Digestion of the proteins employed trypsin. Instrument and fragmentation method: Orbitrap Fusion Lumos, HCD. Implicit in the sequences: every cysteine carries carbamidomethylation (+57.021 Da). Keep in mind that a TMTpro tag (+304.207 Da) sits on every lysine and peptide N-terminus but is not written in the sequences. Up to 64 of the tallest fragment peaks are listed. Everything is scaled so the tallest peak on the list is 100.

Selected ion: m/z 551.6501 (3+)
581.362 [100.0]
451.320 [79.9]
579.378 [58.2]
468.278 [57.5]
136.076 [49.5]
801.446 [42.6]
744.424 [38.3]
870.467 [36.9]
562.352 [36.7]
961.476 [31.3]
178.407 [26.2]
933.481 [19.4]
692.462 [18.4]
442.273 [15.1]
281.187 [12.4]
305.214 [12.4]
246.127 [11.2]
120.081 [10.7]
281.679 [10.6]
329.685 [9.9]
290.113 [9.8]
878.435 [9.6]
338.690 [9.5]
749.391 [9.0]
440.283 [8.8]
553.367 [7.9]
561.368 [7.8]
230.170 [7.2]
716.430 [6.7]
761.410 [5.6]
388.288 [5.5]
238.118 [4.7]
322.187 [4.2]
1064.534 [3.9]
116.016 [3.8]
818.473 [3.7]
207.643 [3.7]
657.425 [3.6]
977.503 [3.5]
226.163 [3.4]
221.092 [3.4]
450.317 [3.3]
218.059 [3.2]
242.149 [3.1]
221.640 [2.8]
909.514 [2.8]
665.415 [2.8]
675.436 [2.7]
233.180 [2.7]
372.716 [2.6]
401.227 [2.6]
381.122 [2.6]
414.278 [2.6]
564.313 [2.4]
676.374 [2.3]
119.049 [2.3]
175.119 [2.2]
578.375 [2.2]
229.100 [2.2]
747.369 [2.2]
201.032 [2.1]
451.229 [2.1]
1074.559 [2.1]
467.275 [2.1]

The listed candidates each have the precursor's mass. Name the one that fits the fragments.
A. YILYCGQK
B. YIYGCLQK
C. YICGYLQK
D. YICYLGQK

Select B (YIYGCLQK). The b and y ion matches total 6 for A, 11 for B, 8 for C and 6 for D.

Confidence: high, 99%
Annotated peaks: Y immonium (136.076), int. GC (218.059), int. YG (221.092), y1++ (226.163), int. LQ (242.149), y2-NH3++ (281.679), tag ion (305.214), int. YGC (381.122), a1 (440.283), y1 (451.320), b1 (468.278), a2 (553.367), y2-H2O (561.368), y2-NH3 (562.352), y2 (579.378), b2 (581.362), y3-NH3 (675.436), y3 (692.462), a3 (716.430), b3 (744.424), b4 (801.446), y5 (909.514), a5 (933.481), b5 (961.476), b6 (1074.559)